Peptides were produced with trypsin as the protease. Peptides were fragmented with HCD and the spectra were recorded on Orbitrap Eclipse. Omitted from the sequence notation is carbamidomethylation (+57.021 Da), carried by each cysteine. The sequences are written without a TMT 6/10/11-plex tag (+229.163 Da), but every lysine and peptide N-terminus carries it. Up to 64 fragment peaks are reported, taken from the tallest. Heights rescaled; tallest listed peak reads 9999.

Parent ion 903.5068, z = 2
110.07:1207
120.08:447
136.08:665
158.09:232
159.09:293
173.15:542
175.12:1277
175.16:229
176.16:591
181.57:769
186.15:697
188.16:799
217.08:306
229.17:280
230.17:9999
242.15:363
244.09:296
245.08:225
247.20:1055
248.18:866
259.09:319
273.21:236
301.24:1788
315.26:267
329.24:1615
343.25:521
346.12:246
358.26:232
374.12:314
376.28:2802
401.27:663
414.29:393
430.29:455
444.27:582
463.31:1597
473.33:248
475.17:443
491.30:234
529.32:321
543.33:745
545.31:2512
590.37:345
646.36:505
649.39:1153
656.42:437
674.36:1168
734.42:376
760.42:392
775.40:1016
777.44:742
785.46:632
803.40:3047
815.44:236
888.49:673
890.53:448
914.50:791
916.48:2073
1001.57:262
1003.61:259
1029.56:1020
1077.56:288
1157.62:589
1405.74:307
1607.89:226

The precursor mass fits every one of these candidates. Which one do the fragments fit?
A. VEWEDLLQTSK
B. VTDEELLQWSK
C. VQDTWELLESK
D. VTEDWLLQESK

Choice B, VTDEELLQWSK. Tally of matched b and y ions: 3 for A, 14 for B, 3 for C and 5 for D.

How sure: 0.99
Matched peaks: imm W 159.09, TD internal 217.08, whole tag 230.17, LQ internal 242.15, DE internal 245.08, EE internal 259.09, a1 301.24, b1 329.24, TDE internal 346.12, y1-18 358.26, DEE internal 374.12, y1 376.28, b2 430.29, y2 463.31, TDEE internal 475.17, b3 545.31, a4 646.36, y3 649.39, b4 674.36, y4-17 760.42, a5 775.40, y4 777.44, b5 803.40, a6 888.49, y5 890.53, b6 916.48, a7 1001.57, y6 1003.61, b7 1029.56, b8 1157.62